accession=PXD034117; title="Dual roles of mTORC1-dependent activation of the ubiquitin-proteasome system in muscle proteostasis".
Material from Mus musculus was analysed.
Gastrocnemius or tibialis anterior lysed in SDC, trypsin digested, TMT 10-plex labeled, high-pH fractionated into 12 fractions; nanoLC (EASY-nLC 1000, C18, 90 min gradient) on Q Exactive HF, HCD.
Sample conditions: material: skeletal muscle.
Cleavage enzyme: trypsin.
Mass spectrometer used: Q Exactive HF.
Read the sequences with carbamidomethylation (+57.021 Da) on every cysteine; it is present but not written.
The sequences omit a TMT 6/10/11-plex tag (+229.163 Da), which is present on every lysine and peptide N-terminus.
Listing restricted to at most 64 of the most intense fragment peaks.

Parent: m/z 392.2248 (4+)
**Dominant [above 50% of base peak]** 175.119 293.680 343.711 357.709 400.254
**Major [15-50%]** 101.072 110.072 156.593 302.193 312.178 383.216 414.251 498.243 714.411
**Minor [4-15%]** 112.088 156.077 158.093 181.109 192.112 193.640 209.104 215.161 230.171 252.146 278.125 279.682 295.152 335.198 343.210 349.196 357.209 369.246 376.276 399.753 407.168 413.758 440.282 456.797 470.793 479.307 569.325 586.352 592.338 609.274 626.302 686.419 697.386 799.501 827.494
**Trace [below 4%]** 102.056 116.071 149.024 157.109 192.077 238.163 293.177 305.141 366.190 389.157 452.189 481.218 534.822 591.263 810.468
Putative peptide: RAEQLLQDAHR
ID confidence: 99%
Formula: C63[13C]4H113N22[15N]O20
Calculated monoisotopic mass: 1564.8637 Da
Mass error: +4.1 ppm
Explained intensity: 67%
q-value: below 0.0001
Organism: Mus musculus
Ions assigned: {"175.119": "y1", "312.178": "y2", "156.593": "y2++", "383.216": "y3", "192.112": "y3++", "498.243": "y4", "626.302": "y5", "193.640": "b1++", "586.352": "b3", "293.680": "b3++", "714.411": "b4", "357.709": "b4++", "827.494": "b5", "414.251": "b5++", "470.793": "b6++", "534.822": "b7++", "592.338": "b8++", "157.109": "y1-H2O", "158.093": "y1-NH3", "295.152": "y2-NH3", "366.190": "y3-NH3", "481.218": "y4-NH3", "609.274": "y5-NH3", "305.141": "y5-NH3++", "440.282": "b2-NH3", "569.325": "b3-NH3", "697.386": "b4-NH3", "349.196": "b4-NH3++", "810.468": "b5-NH3", "686.419": "a4", "799.501": "a5", "181.109": "internal AH-CO", "209.104": "internal AH", "452.189": "internal QDAH", "101.072": "immonium Q", "102.056": "immonium E", "110.072": "immonium H", "112.088": "immonium R-NH3", "230.171": "intact tag"}